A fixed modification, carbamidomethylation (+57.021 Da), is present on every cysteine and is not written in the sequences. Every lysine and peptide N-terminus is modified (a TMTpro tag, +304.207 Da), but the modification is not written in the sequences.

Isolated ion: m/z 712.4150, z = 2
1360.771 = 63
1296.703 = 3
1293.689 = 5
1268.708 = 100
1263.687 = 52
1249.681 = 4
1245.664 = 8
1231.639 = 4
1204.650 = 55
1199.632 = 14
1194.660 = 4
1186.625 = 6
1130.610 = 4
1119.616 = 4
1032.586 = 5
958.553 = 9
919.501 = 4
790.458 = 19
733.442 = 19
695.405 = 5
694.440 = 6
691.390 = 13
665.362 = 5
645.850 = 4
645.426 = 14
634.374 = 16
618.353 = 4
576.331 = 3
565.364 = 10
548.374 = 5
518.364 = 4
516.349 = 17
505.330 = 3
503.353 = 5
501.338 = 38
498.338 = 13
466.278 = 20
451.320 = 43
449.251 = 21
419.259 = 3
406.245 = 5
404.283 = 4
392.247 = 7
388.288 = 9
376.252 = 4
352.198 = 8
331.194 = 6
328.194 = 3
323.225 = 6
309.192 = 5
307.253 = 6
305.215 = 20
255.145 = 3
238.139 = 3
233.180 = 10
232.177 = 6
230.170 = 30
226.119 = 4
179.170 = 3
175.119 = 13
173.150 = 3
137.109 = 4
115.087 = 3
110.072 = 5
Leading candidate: SLEVPQPPPR, firm
PTMs: only the fixed ones; Elemental formula: C58[13C]7H107N15[15N]2O18; Mass error: -0.1 ppm; Matched intensity: 22%; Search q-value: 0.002; Source protein: non-specific serine/threonine protein kinase (ALPK3, A0A9F2MY22); Residues whose order the peaks leave open: P5-Q6
Ion assignments: 175.119 y1, 255.145 y2-NH3, 305.215 tag ion, 352.198 y3-NH3, 392.247 b1, 449.251 y4-NH3, 466.278 y4, 505.330 b2, 634.374 b3, 691.390 y6, 733.442 b4, 790.458 y7, 919.501 y8, 958.553 b6, 1032.586 y9

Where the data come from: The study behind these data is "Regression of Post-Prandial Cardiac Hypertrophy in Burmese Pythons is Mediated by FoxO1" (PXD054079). Species sampled: Python bivittatus. Experimental condition: material: heart ventricle tissue; mixed: pooled feeding timepoints (TMT multiplex). Cleaved with trypsin. Spectrometer: Q Exactive HF-X. Where isotope peaks gave a fragment's charge, it was converted to its singly charged m/z.